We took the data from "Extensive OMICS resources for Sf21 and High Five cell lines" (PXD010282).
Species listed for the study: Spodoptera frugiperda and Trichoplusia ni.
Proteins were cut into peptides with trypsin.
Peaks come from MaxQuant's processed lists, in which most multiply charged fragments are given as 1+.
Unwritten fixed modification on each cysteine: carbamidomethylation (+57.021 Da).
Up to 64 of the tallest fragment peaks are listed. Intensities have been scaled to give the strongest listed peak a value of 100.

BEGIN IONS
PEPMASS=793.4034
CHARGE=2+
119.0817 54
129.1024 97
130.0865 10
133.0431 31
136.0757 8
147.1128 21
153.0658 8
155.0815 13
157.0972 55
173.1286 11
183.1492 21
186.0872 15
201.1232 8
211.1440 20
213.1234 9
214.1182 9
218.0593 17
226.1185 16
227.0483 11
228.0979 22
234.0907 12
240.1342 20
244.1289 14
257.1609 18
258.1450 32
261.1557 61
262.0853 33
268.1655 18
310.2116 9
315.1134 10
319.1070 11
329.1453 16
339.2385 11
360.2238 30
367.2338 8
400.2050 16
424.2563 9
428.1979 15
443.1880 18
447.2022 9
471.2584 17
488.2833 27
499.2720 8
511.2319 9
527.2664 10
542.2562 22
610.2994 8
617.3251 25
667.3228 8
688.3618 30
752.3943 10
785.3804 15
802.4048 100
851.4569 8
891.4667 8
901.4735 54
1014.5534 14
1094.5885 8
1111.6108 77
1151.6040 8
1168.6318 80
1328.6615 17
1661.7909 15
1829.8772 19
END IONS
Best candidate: GVTCGPLVNAEQVNK, very high, 99%
Error: -0.5 ppm | Stretches of unproven order: G1-V2
Annotation: 802.4048 (y7); 129.1024 (a2); 1168.6318 (y11); 1111.6108 (y10); 261.1557 (y2); 157.0972 (b2); 901.4735 (y8); 262.0853 (int TC); 258.1450 (b3); 133.0431 (imm C(cam)); 360.2238 (y3); 688.3618 (y6); 488.2833 (y4); 617.3251 (y5); 183.1492 (int PL-CO); 147.1128 (y1); 240.1342 (b3-H2O); 211.1440 (int PL); 443.1880 (int NAEQ); 268.1655 (int GPL); 1328.6615 (y12); 218.0593 (int CG); 471.2584 (y4-NH3); 329.1453 (int AEQ); 785.3804 (y7-NH3); 428.1979 (int CGPL); 186.0872 (int NA); 244.1289 (y2-NH3); 1014.5534 (y9); 155.0815 (int GP); 234.0907 (int TC-CO); 319.1070 (int TCG); 173.1286 (int VT-CO); 130.0865 (y1-NH3); 315.1134 (int CGP); 310.2116 (int PLV); 424.2563 (int PLVN); 214.1182 (int VN); 201.1232 (int VT); 1151.6040 (y11-NH3); 367.2338 (int GPLV); 1094.5885 (y10-NH3); 667.3228 (b7-H2O); 499.2720 (y9-NH3++)